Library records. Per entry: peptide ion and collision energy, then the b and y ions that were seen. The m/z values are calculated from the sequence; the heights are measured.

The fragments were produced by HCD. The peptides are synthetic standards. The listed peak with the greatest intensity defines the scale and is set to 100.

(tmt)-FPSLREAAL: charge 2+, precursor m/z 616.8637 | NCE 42
'132.102' '21' "y1"
'203.139' '20' "y2"
'274.176' '2' "y3"
'280.164' '12' "y5²⁺"
'377.239' '100' "b1"
'403.219' '1' "y4"
'415.758' '24' "b5²⁺"
'474.291' '6' "b2"
'480.279' '13' "b6²⁺"
'515.798' '10' "b7²⁺"
'551.316' '6' "b8²⁺"
'559.320' '11' "y5"
'561.323' '58' "b3"
'672.404' '9' "y6"
'674.407' '29' "b4"
'759.436' '10' "y7"
'856.489' '85' "y8"
'1030.588' '2' "b7"

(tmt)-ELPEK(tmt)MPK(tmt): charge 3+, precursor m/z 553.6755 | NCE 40
'359.213' '100' "b1"
'376.276' '21' "y1"
'472.297' '49' "b2"
'473.328' '85' "y2"
'481.317' '16' "y4²⁺"
'528.329' '21' "b5²⁺"
'545.838' '3' "y5²⁺"
'569.350' '3' "b3"
'593.849' '17' "b6²⁺"
'594.365' '59' "y6²⁺"
'604.369' '16' "y3"
'650.907' '17' "y7²⁺"
'698.392' '10' "b4"
'961.627' '1' "y4"
'1055.650' '2' "b5"
'1186.691' '1' "b6"
'1187.722' '3' "y6"

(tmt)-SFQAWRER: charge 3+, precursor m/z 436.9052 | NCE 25
'175.119' '72' "y1"
'230.635' '2' "y3²⁺"
'304.162' '19' "y2"
'317.202' '13' "b1"
'323.675' '6' "y4²⁺"
'359.193' '5' "y5²⁺"
'423.222' '19' "y6²⁺"
'460.263' '4' "y3"
'464.271' '55' "b2"
'496.757' '9' "y7²⁺"
'503.277' '23' "b6²⁺"
'567.798' '100' "b7²⁺"
'592.329' '48' "b3"
'646.342' '29' "y4"
'663.366' '42' "b4"
'717.379' '6' "y5"
'849.446' '5' "b5"

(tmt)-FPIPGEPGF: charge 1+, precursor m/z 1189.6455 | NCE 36
'166.086' '2' "y1"
'223.108' '7' "y2"
'320.160' '53' "y3"
'377.239' '100' "b1"
'449.203' '1' "y4"
'474.291' '60' "b2"
'587.375' '50' "b3"
'603.277' '19' "y6"
'716.361' '1' "y7"
'741.450' '7' "b5"
'870.492' '8' "b6"

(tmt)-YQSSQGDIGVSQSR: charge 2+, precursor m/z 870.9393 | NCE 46
'175.119' '78' "y1"
'262.151' '26' "y2"
'390.210' '14' "y3"
'393.234' '100' "b1"
'477.242' '22' "y4"
'521.292' '73' "b2"
'576.310' '5' "y5"
'608.324' '37' "b3"
'633.331' '21' "y6"
'695.356' '24' "b4"
'746.416' '86' "y7"
'823.415' '11' "b5"
'861.442' '4' "y8"
'880.436' '9' "b6"
'918.464' '6' "y9"
'995.463' '66' "b7"
'1046.522' '3' "y10"
'1108.547' '4' "b8"
'1133.555' '4' "y11"
'1165.569' '9' "b9"
'1220.587' '4' "y12"
'1348.645' '2' "y13"

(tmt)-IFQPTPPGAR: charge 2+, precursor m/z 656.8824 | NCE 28
'175.119' '33' "y1"
'246.156' '2' "y2"
'343.254' '98' "b1"
'400.230' '4' "y4"
'490.323' '43' "b2"
'497.283' '29' "y5"
'598.331' '4' "y6"
'618.381' '90' "b3"
'695.383' '100' "y7"
'715.434' '3' "b4"
'816.482' '48' "b5"
'823.442' '25' "y8"
'970.510' '68' "y9"
'1138.646' '11' "b9"

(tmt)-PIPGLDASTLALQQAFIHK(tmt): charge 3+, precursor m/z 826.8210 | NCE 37
'257.171' '18' "y2²⁺"
'376.276' '95' "y1"
'387.247' '10' "y4²⁺"
'440.307' '79' "b2"
'513.335' '100' "y2"
'607.366' '9' "y8²⁺"
'626.419' '45' "y3"
'773.487' '40' "y4"
'822.492' '40' "b6"
'844.524' '45' "y5"
'893.529' '20' "b7"
'972.583' '21' "y6"
'980.561' '16' "b8"
'1081.609' '22' "b9"
'1100.641' '17' "y7"
'1194.693' '15' "b10"
'1265.730' '22' "b11"
'1378.814' '13' "b12"

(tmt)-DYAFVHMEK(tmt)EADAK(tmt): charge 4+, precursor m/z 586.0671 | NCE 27
'317.192' '3' "y4²⁺"
'345.197' '3' "b1"
'376.276' '8' "y1"
'447.313' '22' "y2"
'481.750' '56' "b6²⁺"
'506.278' '81' "y9³⁺"
'527.283' '15' "b9³⁺"
'539.301' '12' "y10³⁺"
'547.271' '13' "b7²⁺"
'560.342' '23' "y6²⁺"
'562.340' '18' "y3"
'570.297' '25' "b10³⁺"
'579.298' '15' "b3"
'593.976' '29' "b11³⁺"
'611.792' '14' "b8²⁺"
'624.864' '55' "y7²⁺"
'632.318' '33' "b12³⁺"
'633.377' '9' "y4"
'655.998' '3' "b13³⁺"
'666.357' '4' "y13³⁺"
'690.384' '100' "y8²⁺"
'726.366' '33' "b4"
'758.913' '47' "y9²⁺"
'762.419' '6' "y5"
'825.434' '46' "b5"

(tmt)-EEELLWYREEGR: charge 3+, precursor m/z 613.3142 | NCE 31
'175.119' '16' "y1"
'232.140' '83' "y2"
'323.667' '2' "y5²⁺"
'359.213' '8' "b1"
'361.183' '18' "y3"
'405.199' '5' "y6²⁺"
'488.255' '12' "b2"
'490.226' '19' "y4"
'498.238' '6' "y7²⁺"
'554.780' '4' "y8²⁺"
'611.322' '42' "y9²⁺"
'617.298' '53' "b3"
'646.327' '2' "y5"
'674.859' '12' "b8²⁺"
'675.844' '15' "y10²⁺"
'730.382' '61' "b4"
'739.380' '20' "b9²⁺"
'740.365' '21' "y11²⁺"
'803.901' '100' "b10²⁺"
'809.390' '2' "y6"
'832.412' '27' "b11²⁺"
'843.466' '67' "b5"
'995.469' '2' "y7"
'1029.545' '11' "b6"
'1192.609' '2' "b7"

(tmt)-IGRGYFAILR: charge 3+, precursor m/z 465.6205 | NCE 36
'175.119' '100' "y1"
'278.692' '25' "b3²⁺"
'288.203' '16' "y2"
'307.203' '7' "b4²⁺"
'310.200' '2' "y5²⁺"
'343.254' '13' "b1"
'388.734' '7' "b5²⁺"
'400.276' '8' "b2"
'401.287' '28' "y3"
'462.269' '23' "b6²⁺"
'472.324' '62' "y4"
'497.787' '87' "b7²⁺"
'498.293' '48' "y8²⁺"
'526.804' '14' "y9²⁺"
'554.329' '63' "b8²⁺"
'610.871' '23' "b9²⁺"
'782.456' '9' "y6"
'839.477' '26' "y7"
'923.530' '6' "b6"
'994.567' '24' "b7"
'995.578' '10' "y8"
'1107.651' '7' "b8"

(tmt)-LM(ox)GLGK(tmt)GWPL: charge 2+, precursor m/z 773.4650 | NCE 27
'229.155' '10' "y2"
'343.254' '10' "b1"
'490.290' '4' "b2"
'537.841' '10' "b6²⁺"
'547.311' '1' "b3"
'566.352' '5' "b7²⁺"
'659.391' '100' "b8²⁺"
'660.395' '23' "b4"
'707.918' '5' "b9²⁺"
'717.417' '7' "b5"
'829.513' '2' "y5"
'886.535' '3' "y6"
'999.619' '1' "y7"
'1056.640' '3' "y8"
'1203.676' '3' "y9"
'1317.775' '4' "b8"